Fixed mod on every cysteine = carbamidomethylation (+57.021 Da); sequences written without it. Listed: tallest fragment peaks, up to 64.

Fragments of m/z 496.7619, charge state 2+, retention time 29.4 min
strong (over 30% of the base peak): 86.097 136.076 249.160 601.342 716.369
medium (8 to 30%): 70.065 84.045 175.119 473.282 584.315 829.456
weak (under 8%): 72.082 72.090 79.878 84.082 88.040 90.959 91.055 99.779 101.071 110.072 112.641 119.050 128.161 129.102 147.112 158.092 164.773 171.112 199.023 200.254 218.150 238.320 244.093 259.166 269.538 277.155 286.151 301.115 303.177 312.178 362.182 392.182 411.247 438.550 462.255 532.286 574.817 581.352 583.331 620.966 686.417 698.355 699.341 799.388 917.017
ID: YLDQGIQR
How sure: secure, 99%
Next best: none close
Mods: none | Formula: C43H69N13O14 | Intensity explained: 82% | Bonds covered: 6 of 7 | Residues the ladder does not order: G5-I6
Fragment annotation: 175.12 -> y1+, 303.18 -> y2+, 473.28 -> y4+, 601.34 -> y5+, 716.37 -> y6+, 829.46 -> y7+, 277.16 -> b2+, 392.18 -> b3+, 158.09 -> y1-NH3+, 286.15 -> y2-NH3+, 584.32 -> y5-NH3+, 698.36 -> y6-H2O+, 699.34 -> y6-NH3+, 249.16 -> a2+, 171.11 -> GI internal, 244.09 -> DQ internal, 301.12 -> DQG internal, 84.05 -> immonium Q-NH3, 86.10 -> immonium L/I, 88.04 -> immonium D, 101.07 -> immonium Q, 136.08 -> immonium Y

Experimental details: Species of origin: Schistosoma mansoni. Conditions of this sample: material: esophageal fragment; time: adult, 45 days after mouse infection. Cleavage enzyme: trypsin.